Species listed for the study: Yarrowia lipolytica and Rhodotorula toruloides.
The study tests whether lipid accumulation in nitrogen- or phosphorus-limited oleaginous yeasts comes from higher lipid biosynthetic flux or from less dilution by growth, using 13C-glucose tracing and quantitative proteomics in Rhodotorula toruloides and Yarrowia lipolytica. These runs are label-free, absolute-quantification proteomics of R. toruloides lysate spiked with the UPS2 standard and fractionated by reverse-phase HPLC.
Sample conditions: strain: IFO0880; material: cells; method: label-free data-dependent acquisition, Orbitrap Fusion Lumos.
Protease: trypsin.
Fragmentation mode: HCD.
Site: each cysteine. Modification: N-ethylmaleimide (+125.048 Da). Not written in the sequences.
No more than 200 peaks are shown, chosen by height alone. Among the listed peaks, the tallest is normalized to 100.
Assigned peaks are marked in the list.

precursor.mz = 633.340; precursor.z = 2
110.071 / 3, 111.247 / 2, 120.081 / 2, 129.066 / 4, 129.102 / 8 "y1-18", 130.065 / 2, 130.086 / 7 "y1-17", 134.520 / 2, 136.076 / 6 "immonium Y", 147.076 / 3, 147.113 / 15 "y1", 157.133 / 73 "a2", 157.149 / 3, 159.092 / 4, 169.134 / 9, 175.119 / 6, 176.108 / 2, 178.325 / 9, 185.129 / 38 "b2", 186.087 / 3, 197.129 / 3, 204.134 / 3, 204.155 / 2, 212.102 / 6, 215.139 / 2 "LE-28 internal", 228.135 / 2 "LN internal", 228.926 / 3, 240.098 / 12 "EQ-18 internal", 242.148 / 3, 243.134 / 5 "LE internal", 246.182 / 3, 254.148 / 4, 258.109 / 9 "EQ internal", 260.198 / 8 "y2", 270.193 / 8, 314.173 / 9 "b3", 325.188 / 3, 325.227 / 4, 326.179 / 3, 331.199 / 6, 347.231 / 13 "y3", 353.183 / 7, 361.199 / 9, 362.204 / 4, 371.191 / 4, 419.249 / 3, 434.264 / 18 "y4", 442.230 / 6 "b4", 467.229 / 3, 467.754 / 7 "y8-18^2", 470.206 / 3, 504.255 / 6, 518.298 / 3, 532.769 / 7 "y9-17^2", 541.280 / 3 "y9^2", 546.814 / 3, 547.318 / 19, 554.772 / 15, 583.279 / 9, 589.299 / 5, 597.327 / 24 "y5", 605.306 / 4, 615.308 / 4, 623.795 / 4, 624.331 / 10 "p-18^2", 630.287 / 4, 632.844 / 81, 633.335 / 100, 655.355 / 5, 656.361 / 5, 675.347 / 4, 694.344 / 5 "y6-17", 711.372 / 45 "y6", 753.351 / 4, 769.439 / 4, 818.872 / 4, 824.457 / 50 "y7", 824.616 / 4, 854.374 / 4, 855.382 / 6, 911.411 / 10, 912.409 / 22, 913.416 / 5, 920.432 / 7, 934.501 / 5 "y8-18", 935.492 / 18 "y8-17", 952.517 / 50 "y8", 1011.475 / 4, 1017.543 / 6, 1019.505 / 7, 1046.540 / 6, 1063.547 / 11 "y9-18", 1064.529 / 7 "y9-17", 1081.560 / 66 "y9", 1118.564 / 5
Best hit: ALEQLNYSSIK, probability 99%
Theoretical neutral mass: 1264.6663 Da
Measured neutral mass: 1264.665 Da
Residues the ladder does not order: A1-L2